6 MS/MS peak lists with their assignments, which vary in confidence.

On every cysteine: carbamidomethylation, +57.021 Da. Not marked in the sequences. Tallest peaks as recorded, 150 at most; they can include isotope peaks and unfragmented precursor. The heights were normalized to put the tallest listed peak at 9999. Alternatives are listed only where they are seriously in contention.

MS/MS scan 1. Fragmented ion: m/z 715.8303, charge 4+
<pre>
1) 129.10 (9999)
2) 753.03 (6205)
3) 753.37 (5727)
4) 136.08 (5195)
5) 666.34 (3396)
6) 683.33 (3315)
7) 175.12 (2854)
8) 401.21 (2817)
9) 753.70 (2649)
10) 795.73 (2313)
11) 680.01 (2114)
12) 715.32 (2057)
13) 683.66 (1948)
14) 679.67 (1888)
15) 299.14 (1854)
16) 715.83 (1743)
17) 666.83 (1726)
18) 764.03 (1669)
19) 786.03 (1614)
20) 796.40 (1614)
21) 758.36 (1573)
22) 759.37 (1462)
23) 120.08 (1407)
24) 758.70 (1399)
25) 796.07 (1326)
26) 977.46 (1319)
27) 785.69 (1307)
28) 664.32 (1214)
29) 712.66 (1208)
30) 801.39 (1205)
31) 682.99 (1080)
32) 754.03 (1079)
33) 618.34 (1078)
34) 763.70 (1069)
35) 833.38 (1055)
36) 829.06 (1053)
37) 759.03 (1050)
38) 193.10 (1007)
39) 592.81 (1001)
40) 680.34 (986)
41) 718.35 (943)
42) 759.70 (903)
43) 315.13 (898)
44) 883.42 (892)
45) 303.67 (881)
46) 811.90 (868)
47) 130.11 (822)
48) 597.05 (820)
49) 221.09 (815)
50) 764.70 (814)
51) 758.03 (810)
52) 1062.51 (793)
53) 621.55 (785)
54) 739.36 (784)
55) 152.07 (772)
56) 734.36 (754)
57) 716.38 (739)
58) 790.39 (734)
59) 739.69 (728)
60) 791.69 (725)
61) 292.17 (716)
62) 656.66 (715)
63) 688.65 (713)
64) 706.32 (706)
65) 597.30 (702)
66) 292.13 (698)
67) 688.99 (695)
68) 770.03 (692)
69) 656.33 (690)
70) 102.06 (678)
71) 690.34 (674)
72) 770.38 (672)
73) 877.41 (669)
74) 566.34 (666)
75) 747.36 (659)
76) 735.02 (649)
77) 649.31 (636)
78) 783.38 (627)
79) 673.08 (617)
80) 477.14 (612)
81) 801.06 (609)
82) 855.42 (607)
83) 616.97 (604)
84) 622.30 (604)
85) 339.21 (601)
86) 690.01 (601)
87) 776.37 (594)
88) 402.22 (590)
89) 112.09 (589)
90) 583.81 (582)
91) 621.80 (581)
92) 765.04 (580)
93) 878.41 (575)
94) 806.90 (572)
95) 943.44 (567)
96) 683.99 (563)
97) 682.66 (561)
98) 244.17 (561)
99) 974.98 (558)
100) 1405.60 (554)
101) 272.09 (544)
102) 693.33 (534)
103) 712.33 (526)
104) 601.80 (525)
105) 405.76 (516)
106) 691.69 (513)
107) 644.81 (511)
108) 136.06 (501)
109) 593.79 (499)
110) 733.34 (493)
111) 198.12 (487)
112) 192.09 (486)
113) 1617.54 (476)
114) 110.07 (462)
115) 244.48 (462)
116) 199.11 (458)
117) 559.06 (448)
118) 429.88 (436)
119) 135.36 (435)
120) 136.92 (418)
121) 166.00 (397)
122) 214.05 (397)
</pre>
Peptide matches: not identified

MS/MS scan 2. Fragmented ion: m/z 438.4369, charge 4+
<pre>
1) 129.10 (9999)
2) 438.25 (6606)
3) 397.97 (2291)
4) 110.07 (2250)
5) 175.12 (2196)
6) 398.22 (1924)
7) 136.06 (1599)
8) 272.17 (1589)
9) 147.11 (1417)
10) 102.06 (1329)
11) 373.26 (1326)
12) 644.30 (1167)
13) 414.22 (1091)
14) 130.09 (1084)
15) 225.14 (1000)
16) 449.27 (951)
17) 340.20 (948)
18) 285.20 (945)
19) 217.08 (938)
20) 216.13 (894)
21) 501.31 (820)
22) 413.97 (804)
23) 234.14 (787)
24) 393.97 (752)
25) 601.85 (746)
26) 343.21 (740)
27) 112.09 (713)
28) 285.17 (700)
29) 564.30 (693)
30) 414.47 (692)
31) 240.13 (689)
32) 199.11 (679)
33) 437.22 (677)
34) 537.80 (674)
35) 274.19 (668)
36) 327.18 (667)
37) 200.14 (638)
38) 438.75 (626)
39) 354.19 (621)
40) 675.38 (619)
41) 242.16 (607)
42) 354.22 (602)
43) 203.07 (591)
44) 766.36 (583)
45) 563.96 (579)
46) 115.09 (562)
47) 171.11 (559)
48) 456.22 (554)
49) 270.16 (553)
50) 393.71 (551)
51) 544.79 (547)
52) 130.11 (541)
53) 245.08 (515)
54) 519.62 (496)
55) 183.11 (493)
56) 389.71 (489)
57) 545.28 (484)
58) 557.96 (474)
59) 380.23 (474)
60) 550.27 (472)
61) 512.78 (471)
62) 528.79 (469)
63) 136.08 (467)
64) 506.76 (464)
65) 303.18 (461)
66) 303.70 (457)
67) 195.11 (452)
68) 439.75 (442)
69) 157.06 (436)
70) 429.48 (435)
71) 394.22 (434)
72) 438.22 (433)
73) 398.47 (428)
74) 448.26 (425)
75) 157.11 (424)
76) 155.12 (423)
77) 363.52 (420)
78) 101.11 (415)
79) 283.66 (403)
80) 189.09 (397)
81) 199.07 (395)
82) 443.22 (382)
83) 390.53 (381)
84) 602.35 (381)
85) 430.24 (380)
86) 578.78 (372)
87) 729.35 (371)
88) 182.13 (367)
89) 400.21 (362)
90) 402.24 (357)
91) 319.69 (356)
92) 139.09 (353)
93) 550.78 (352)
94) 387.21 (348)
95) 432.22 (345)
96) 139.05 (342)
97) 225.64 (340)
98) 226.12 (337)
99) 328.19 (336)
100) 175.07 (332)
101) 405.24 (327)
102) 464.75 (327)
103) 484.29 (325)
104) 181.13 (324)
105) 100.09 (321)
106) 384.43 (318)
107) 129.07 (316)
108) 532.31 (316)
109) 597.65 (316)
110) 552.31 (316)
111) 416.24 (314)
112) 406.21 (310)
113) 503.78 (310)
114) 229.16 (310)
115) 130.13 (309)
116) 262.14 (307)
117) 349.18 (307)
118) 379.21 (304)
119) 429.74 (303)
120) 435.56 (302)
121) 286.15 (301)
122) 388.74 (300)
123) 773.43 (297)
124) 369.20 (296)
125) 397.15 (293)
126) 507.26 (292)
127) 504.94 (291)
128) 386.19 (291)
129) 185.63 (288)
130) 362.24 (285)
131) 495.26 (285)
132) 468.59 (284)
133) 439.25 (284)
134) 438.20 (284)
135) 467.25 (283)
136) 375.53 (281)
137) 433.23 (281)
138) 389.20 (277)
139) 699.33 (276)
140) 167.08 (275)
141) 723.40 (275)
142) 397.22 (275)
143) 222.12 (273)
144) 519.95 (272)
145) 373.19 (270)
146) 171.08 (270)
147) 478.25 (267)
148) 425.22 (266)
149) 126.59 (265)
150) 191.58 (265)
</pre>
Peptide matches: unidentified

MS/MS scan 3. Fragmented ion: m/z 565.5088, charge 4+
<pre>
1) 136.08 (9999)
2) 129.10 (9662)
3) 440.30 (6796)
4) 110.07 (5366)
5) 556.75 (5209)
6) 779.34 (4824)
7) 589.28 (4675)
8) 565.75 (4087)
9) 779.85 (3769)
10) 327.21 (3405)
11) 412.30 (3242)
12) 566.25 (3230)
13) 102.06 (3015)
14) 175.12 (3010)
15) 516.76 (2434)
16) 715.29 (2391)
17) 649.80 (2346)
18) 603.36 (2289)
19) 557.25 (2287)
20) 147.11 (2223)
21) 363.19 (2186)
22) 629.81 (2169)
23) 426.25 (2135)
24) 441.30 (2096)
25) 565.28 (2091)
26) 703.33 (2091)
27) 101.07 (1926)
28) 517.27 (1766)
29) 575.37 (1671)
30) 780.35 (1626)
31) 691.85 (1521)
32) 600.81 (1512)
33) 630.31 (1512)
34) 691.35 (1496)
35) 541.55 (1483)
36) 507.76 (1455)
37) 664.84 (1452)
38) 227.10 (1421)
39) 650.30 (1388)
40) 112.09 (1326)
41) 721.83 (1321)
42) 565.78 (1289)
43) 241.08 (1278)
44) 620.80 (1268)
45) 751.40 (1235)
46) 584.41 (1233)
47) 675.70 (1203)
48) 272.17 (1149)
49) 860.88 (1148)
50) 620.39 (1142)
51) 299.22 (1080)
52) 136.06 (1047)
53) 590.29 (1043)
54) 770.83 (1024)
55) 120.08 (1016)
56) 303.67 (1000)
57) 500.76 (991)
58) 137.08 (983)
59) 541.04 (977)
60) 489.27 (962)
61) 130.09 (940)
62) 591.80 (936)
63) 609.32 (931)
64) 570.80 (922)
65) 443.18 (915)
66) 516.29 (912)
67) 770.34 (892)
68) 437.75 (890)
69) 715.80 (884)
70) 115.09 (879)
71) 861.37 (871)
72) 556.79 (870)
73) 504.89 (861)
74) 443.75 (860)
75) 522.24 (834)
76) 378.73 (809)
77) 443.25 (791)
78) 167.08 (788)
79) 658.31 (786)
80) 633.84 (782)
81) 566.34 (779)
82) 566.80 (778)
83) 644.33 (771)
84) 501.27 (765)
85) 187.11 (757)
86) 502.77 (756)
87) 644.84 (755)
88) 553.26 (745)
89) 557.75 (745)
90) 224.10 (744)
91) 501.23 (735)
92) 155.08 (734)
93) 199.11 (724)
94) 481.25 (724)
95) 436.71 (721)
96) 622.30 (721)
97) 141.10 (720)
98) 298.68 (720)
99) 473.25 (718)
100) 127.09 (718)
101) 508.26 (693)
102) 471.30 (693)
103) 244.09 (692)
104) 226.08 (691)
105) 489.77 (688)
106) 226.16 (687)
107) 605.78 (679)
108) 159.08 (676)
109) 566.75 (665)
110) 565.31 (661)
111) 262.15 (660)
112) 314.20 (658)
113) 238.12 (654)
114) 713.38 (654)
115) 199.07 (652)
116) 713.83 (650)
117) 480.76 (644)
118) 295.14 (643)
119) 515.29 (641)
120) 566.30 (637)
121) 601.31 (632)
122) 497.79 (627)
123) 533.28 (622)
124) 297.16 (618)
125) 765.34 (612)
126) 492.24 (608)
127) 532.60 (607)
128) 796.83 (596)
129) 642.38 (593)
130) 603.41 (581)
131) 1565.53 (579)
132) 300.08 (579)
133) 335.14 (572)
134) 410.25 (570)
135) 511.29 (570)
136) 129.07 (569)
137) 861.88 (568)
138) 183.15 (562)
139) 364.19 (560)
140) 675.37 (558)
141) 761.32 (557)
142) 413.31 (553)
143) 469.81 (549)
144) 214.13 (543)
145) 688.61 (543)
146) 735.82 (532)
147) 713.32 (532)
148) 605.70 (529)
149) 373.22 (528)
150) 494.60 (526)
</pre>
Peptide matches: no confident match

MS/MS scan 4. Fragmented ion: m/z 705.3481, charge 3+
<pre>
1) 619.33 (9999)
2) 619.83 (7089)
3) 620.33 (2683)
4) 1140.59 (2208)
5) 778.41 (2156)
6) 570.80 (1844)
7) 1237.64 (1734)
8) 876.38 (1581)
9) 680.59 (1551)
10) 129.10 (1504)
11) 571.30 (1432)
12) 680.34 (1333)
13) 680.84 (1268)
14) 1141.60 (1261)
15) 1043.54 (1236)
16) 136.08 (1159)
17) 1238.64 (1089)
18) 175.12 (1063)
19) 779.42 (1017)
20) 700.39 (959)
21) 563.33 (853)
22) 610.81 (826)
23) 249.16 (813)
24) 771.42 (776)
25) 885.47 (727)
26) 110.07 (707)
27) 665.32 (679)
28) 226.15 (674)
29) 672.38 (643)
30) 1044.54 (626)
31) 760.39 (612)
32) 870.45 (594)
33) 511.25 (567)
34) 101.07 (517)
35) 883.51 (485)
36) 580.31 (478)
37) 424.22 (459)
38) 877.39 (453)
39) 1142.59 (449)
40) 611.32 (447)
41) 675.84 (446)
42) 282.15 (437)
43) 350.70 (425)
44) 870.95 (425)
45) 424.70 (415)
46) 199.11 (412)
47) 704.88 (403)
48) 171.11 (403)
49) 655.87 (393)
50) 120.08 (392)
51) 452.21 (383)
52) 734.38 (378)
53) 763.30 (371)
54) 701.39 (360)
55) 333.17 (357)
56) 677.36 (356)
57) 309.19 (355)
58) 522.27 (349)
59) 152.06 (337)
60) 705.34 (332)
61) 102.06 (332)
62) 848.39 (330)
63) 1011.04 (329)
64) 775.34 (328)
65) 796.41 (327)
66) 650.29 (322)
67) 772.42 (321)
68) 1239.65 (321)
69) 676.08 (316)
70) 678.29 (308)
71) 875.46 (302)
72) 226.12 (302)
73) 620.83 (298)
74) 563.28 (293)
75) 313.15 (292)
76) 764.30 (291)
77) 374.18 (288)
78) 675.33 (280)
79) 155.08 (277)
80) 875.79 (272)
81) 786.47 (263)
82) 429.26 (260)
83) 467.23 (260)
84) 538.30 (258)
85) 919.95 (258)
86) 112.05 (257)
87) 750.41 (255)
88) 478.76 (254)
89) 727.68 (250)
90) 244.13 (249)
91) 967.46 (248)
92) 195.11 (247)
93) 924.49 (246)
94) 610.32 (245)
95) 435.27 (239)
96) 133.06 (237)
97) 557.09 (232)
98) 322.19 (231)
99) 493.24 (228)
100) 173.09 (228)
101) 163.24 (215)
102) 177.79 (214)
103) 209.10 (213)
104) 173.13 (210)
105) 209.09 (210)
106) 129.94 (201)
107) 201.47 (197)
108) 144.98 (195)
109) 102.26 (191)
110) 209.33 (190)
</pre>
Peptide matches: no reliable match

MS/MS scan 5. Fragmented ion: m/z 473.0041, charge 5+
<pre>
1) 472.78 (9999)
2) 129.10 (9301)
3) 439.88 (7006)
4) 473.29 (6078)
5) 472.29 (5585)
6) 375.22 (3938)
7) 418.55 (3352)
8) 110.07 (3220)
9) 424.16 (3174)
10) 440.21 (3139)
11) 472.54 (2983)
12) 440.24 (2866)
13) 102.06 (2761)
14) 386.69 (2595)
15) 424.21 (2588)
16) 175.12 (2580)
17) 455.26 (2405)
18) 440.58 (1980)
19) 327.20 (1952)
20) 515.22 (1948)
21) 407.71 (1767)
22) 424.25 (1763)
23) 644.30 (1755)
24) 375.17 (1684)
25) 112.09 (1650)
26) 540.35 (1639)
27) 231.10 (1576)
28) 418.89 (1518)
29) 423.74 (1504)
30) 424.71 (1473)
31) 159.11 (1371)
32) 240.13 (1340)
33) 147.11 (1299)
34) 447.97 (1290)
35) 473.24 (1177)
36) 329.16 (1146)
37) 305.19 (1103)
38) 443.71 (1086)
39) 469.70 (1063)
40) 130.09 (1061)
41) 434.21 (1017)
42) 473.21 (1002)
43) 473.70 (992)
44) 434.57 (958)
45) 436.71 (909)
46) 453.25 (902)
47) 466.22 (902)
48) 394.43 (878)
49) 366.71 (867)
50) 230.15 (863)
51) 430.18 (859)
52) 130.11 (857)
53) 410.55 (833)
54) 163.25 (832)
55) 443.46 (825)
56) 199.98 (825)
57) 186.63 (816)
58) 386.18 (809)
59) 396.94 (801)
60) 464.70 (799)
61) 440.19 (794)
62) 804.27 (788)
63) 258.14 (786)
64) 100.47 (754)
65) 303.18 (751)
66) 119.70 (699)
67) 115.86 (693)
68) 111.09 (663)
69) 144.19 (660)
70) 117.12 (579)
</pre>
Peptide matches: unidentified

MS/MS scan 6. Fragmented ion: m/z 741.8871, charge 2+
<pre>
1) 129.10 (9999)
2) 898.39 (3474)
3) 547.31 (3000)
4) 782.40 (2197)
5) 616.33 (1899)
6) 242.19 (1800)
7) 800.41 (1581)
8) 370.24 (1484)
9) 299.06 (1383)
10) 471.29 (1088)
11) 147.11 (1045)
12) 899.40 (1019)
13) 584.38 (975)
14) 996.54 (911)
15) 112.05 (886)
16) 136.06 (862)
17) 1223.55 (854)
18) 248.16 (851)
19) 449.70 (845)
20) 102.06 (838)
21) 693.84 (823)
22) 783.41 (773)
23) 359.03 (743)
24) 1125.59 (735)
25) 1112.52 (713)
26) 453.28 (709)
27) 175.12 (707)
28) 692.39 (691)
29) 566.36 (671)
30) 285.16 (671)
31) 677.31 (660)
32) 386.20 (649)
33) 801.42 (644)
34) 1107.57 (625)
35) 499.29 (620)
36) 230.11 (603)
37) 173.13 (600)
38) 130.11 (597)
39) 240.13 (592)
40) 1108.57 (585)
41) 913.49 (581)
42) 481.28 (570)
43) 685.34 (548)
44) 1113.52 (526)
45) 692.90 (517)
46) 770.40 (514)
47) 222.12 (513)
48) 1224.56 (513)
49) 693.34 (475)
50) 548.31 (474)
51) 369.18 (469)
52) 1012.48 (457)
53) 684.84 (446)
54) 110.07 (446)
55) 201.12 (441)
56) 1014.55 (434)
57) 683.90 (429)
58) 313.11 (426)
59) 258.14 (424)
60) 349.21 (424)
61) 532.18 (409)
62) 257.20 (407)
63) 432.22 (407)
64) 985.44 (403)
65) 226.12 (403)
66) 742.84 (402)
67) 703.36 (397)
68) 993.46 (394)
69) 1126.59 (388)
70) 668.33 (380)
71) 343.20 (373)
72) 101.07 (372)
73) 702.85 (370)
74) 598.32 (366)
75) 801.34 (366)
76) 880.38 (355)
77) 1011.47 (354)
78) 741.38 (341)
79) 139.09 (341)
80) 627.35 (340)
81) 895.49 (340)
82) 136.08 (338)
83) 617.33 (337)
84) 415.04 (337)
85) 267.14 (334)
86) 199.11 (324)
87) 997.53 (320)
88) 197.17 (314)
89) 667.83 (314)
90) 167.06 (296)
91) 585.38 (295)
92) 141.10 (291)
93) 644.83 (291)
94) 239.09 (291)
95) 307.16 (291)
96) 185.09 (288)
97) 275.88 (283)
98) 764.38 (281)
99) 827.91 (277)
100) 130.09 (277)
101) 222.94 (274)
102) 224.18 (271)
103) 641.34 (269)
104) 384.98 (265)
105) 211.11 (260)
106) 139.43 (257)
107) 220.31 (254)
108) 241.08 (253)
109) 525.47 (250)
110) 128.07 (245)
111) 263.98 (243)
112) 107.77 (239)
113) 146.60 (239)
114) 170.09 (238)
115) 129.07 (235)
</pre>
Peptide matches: no reliable match

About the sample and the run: This sample is of Homo sapiens origin. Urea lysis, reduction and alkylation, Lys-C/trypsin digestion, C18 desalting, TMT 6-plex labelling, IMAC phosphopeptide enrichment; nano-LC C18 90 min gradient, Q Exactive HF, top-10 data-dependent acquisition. The spectra were recorded on Q Exactive HF. Fragments were measured at unit resolution, so match them within 0.5 m/z.